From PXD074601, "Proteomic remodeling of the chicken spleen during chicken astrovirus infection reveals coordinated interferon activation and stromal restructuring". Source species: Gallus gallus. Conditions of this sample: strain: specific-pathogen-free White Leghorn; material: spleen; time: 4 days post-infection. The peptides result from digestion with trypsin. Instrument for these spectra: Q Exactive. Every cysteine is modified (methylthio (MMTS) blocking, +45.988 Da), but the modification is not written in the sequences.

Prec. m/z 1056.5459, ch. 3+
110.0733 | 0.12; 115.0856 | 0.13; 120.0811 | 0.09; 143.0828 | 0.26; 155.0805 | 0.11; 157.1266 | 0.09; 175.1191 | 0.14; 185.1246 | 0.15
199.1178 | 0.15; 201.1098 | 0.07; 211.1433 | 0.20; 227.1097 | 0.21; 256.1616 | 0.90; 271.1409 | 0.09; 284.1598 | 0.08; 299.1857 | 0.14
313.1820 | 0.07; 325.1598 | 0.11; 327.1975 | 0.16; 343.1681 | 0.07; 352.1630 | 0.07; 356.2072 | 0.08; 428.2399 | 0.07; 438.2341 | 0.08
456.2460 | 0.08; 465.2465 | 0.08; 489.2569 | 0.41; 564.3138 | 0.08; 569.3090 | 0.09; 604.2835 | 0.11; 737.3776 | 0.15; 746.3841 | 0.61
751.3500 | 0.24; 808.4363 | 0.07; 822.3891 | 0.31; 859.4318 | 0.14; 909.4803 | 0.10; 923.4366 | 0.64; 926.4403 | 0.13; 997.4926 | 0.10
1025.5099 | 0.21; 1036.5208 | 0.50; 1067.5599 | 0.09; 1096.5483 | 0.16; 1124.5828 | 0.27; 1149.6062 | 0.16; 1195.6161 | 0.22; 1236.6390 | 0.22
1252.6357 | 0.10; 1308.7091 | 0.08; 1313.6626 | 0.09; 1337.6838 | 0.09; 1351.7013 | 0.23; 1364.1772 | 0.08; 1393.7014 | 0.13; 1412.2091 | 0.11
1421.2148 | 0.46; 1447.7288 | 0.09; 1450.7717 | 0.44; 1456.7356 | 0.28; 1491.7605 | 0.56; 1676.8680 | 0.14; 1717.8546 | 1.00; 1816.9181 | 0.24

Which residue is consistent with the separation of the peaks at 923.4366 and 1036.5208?
The residue mass of leucine or isoleucine (L/I) is 113.0841, which matches the gap of 113.0842.

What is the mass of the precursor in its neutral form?
In daltons, 3166.616, from (m/z − 1.00728) × 3.

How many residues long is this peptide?
It has 30 residues.

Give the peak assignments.
y1 at 175.1191, y3 at 489.2569, y4 at 604.2835, y5 at 751.3500, y6 at 822.3891, y7 at 923.4366, y8 at 1036.5208, y9 at 1149.6062, y10 at 1236.6390, y11 at 1337.6838, y13 at 1491.7605, y13^2 at 746.3841, y15 at 1717.8546, y15^2 at 859.4318, y16 at 1816.9181, y23^2 at 1313.6626, y26^2 at 1421.2148, y27^2 at 1456.7356, b2 at 143.0828, b13 at 1252.6357, b14 at 1351.7013, b15 at 1450.7717, b17 at 1676.8680, y13-H2O^2 at 737.3776, y26-H2O^2 at 1412.2091, y27-H2O^2 at 1447.7288, a2 at 115.0856, int(PG) at 155.0805, int(DHV) at 352.1630, int(PGTSL) at 456.2460, int(IDHV) at 465.2465, H immonium at 110.0733, F immonium at 120.0811

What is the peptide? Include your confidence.
AALAGGTTMIIDHVVPEPGTSLLTAFDQWR (99%)

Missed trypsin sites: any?
The peptide contains none.

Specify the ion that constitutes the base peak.
m/z 1717.8546 represents y15, namely the last 15 residues (PEPGTSLLTAFDQWR), charge 1+.

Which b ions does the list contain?
b2, b13, b14, b15 and b17.

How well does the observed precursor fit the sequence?
Calculated m/z: 1056.5446; error: +1.2 ppm.